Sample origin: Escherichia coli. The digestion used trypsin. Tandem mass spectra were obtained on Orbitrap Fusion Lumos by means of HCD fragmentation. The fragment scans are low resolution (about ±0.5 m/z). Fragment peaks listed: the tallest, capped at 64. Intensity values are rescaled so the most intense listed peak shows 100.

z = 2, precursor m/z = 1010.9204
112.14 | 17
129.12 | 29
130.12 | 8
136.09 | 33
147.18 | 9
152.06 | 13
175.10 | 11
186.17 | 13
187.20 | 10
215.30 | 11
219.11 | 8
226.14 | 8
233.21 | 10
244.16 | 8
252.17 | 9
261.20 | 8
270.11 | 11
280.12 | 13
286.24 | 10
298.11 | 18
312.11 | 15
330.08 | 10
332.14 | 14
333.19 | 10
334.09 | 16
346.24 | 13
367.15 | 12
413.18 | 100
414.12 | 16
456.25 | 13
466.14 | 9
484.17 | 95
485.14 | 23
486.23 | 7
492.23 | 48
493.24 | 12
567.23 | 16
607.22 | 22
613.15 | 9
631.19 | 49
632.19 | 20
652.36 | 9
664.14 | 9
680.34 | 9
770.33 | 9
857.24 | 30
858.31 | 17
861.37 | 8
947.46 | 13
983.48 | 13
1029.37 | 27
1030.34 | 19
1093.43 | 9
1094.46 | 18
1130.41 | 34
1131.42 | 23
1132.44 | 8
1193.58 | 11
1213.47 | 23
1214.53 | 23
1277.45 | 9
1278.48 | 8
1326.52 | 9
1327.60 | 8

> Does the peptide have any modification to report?
Yes, list cyclisation to pyroglutamate on the N-terminus, oxidation on M6, oxidation on M8 and carbamidomethylation on C15.

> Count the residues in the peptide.
18 residues in total.

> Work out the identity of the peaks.
Imm-Y (136.09), y1 (147.18), a3 (270.11), b3-H2O (280.12), b3 (298.11), y3 (332.14), b4 (413.18), b4 iso1 (414.12), a5 (456.25), b5-H2O (466.14), b5 (484.17), b5 iso1 (485.14), y4 (492.23), y4 iso1 (493.24), y5 (607.22), b6-H2O (613.15), b6 (631.19), b6 iso1 (632.19), y6 (770.33), y7 (857.24), y7 iso1 (858.31), y9 (1029.37), y9 iso1 (1030.34), y10 (1130.41), y10 iso1 (1131.42), y11 (1277.45), y11 iso1 (1278.48)

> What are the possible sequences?
[-17.0265]-QSVDAM[+15.9949]LM[+15.9949]TGDSYDC[+57.0215]GKK (prob. 99%)

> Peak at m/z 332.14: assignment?
It is y3 at m/z 332.14: the last 3 residues (GKK), charge 1+.

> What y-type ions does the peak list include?
y1, y3, y4, y5, y6, y7, y9, y10 and y11.

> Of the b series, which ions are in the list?
b3, b4, b5 and b6.